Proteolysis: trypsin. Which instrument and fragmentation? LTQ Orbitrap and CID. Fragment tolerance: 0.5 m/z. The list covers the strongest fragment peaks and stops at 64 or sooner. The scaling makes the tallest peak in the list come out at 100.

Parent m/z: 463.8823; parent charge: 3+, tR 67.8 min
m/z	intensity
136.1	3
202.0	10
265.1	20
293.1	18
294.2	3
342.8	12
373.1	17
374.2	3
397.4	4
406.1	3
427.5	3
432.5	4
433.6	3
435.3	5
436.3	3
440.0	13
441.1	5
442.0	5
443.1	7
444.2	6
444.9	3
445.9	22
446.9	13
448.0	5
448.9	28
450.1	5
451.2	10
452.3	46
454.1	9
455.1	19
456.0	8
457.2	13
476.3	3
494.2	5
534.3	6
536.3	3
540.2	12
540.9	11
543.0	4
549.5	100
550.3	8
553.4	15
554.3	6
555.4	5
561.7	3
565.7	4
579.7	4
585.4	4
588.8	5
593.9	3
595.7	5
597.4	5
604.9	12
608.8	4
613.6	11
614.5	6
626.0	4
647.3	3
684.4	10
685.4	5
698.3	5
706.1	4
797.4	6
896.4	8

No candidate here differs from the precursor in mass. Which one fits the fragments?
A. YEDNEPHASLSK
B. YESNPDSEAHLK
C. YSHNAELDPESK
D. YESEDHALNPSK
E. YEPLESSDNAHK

Final answer: B, YESNPDSEAHLK. Counting the matched b and y ions gives 4 for A, 12 for B, 2 for C, 5 for D and 4 for E.

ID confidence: very strong
Fragment matches: {"265.1": "a2", "293.1": "b2", "342.8": "y6 2+", "440.0": "y8-H2O 2+", "448.9": "y8 2+", "451.2": "y4-NH3", "476.3": "b4-H2O", "494.2": "b4", "540.2": "y10-H2O 2+", "549.5": "y10 2+", "597.4": "y5", "604.9": "y11-H2O 2+", "684.4": "y6", "685.4": "y6 13C", "706.1": "b6", "896.4": "y8"}